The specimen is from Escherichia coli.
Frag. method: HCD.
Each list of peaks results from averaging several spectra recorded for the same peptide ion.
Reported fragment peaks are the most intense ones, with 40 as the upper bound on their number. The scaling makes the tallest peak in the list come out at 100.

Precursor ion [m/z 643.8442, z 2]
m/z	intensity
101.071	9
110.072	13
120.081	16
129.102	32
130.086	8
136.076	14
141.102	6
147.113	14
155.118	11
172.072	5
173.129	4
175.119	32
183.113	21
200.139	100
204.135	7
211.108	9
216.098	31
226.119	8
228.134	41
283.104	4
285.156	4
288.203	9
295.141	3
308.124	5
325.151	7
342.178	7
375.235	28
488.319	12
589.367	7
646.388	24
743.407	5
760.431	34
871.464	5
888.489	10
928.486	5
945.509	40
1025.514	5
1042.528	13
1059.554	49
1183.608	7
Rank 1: NLNGQNGTISLR
Probability: 99%
PTMs: none | Protein: Antigen 43 (flu, P39180)
Peak assignments: a2+ = 200.139, y10+ = 1059.554, b2+ = 228.134, y9+ = 945.509, y7+ = 760.431, y1+ = 175.119, y3+ = 375.235, y6+ = 646.388, y10-NH3+ = 1042.528, y4+ = 488.319, y8+ = 888.489, b2-NH3+ = 211.108, y2+ = 288.203, immonium Q = 101.071, y5+ = 589.367, b3+ = 342.178, b3-NH3+ = 325.151, y7-NH3+ = 743.407, y8-NH3+ = 871.464, int NG = 172.072, y9-NH3+ = 928.486, int LNG = 285.156